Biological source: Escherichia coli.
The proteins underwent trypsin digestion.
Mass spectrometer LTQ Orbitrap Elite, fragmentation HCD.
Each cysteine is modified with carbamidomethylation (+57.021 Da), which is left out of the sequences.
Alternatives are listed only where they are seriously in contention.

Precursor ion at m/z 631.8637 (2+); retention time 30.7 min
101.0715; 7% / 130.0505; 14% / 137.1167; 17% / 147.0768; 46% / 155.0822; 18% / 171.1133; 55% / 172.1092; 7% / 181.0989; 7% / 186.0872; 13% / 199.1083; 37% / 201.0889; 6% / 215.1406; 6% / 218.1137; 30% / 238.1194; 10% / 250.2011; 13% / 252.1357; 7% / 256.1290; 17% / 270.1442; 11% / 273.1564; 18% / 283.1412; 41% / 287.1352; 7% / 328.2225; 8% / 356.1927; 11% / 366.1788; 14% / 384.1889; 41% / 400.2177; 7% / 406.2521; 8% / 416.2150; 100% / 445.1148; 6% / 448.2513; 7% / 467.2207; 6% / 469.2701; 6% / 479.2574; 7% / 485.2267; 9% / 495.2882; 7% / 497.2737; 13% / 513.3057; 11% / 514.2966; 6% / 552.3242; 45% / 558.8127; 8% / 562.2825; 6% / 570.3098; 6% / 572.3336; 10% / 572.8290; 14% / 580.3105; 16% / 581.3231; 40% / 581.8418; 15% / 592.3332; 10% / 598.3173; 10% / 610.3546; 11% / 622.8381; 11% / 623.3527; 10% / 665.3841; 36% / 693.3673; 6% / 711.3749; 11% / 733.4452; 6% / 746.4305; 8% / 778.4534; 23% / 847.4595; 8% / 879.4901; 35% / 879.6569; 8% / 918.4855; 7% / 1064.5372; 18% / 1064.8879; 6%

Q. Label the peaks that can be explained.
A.
y4: 416.22
a2: 171.11
y1: 147.08
y5: 552.32
b4: 384.19
internal-PGQ: 283.14
b2: 199.11
y2: 218.11
internal-PG: 155.08
b3: 256.13
b6-H2O: 580.31
b4-H2O: 366.18
y11-NH3²⁺: 572.83
y1-NH3: 130.05
internal-PGQTL: 497.27
internal-GQ: 186.09
internal-LK(+8): 250.20
a4: 356.19
internal-PGQTLL: 610.35
internal-PTA: 270.14
y11-H2O²⁺: 572.33
prec-NH3²⁺: 623.35
b3-H2O: 238.12
b6: 598.32
b5: 485.23
internal-TLL: 328.22
internal-K(+8)PTA: 406.25
internal-GQTL: 400.22
y9-H2O²⁺: 495.29
imm. Q: 101.07
internal-PTA-H2O: 252.14
b2-H2O: 181.10
internal-GQT: 287.14
b10-H2O²⁺: 514.30
y2-NH3: 201.09
b5-H2O: 467.22
internal-TL: 215.14

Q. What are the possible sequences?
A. {"TPGQTLLK(+8)PTAQ": "99%"}

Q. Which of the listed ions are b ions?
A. b2, b3, b4, b5 and b6.

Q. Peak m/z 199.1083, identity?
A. The ion observed at m/z 199.1083 is b2. It represents the first 2 residues (TP), charge 1+.

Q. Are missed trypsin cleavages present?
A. None.

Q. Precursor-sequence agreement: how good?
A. Against the calculated m/z of 631.8634, the error is +0.6 ppm.